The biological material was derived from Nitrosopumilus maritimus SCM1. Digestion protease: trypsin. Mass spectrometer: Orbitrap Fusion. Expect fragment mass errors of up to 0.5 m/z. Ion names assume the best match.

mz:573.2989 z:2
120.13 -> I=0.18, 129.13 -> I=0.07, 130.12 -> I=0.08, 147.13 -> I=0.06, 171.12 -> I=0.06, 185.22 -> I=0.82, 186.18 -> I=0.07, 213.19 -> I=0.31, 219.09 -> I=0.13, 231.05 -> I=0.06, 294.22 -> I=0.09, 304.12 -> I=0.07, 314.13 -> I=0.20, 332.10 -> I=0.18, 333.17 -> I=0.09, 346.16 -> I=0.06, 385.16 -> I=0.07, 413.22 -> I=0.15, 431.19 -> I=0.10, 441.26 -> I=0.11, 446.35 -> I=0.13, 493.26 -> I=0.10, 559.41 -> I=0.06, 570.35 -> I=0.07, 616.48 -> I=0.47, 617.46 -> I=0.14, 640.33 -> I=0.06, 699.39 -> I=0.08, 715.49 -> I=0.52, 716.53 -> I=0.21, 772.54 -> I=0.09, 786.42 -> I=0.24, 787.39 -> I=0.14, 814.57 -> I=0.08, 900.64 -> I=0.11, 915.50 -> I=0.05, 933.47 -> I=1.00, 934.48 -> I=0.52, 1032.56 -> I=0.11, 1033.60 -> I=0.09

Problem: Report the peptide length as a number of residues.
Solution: Length: 9 residues.

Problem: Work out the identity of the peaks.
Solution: 120.13 -> immonium F, 129.13 -> y1-H2O, 130.12 -> y1-NH3, 147.13 -> y1, 185.22 -> a2, 213.19 -> b2, 294.22 -> y2, 441.26 -> y3, 559.41 -> b5-NH3, 570.35 -> y4, 699.39 -> y5, 786.42 -> y6, 787.39 -> y6 isotope, 915.50 -> y7-H2O, 933.47 -> y7, 934.48 -> y7 isotope, 1032.56 -> y8, 1033.60 -> y8 isotope

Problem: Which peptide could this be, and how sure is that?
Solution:
1. IVFSEEFFK | very high, 99%

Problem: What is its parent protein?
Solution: Sulfotransferase (Nmar_0166, A9A1U1), residues 215 to 223.

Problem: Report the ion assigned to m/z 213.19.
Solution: For m/z 213.19, the assignment is b2: the first 2 residues (IV), charge 1+.

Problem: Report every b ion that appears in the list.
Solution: b2.